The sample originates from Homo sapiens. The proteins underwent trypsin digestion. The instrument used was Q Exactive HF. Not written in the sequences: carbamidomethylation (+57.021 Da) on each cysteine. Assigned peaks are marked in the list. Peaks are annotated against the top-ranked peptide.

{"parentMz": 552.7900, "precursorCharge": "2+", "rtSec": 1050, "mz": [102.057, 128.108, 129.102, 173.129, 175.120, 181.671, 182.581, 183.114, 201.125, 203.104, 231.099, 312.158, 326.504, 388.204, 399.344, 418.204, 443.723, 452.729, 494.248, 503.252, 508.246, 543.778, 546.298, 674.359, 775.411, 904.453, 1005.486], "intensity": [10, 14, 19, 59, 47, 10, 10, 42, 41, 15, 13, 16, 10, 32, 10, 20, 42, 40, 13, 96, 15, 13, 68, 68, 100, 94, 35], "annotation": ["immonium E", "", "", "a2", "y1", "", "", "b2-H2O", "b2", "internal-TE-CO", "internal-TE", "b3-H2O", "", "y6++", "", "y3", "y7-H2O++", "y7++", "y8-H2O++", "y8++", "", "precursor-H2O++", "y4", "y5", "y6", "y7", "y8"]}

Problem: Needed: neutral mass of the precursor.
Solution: First m/z − 1.00728, then × 2: 1103.565 Da.

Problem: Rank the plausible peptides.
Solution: VTETQKNER
Probability: 0.90

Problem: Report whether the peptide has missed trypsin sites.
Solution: 1 left uncut: after K6.

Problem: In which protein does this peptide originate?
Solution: Radixin (RDX, P35241), residues 515 to 523.

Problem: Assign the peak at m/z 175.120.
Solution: Ion: y1. m/z: 175.120. Corresponds to the last residue (R), charge 1+.

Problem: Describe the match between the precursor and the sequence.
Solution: Since the calculated m/z is 552.7858, the error works out to +7.5 ppm.